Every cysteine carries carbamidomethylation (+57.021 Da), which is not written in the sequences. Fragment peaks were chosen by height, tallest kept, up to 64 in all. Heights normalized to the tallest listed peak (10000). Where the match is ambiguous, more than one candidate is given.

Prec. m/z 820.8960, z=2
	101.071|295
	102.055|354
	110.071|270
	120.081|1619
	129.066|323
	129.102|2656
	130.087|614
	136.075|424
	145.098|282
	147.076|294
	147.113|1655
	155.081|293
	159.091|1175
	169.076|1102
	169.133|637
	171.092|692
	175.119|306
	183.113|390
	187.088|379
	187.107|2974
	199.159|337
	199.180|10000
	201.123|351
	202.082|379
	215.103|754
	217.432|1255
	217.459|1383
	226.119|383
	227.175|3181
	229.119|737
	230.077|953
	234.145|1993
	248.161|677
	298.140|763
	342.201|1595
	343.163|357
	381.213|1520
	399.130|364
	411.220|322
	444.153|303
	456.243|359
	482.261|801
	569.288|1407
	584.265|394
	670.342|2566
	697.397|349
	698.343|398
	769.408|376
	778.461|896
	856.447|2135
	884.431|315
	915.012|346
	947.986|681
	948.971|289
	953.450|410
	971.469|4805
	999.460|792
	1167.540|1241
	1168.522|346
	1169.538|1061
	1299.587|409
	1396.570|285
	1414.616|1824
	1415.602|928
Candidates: {"LLDNWDS[+27.9949]VTSTFSK": "55%"}
Observed mass: 1639.777 Da
Peak labels: F immonium at 120.08, y1-H2O at 129.10, y1-NH3 at 130.09, y1 at 147.11, W immonium at 159.09, int(VT-H2O) at 183.11, int(S[+27.9949]V-CO) at 187.11, a2 at 199.18, int(VT) at 201.12, int(DN-CO) at 202.08, int(S[+27.9949]V) at 215.10, b2 at 227.18, int(LD) at 229.12, int(DN) at 230.08, y2 at 234.15, b3 at 342.20, int(LDN) at 343.16, y3 at 381.21, b4 at 456.24, y4 at 482.26, y5 at 569.29, y10-H2O++ at 584.27, y6 at 670.34, y7 at 769.41, y8 at 884.43, b8-H2O at 953.45, y9 at 999.46, y10-H2O at 1167.54, y10-NH3 at 1168.52, y11 at 1299.59, y12 at 1414.62

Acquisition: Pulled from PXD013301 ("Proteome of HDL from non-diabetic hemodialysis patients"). The sample derives from Homo sapiens. The study characterises the protein composition of HDL particles isolated from plasma of non-diabetic hemodialysis patients and compares it with HDL from healthy potential kidney donors. Label-free quantification identifies HDL proteins that are more or less abundant in hemodialysis patients. Sample details: material: HDL from plasma; clinical group: hemodialysis, non-diabetic. Protease for the digest: trypsin. The mass spectrometer was Q Exactive.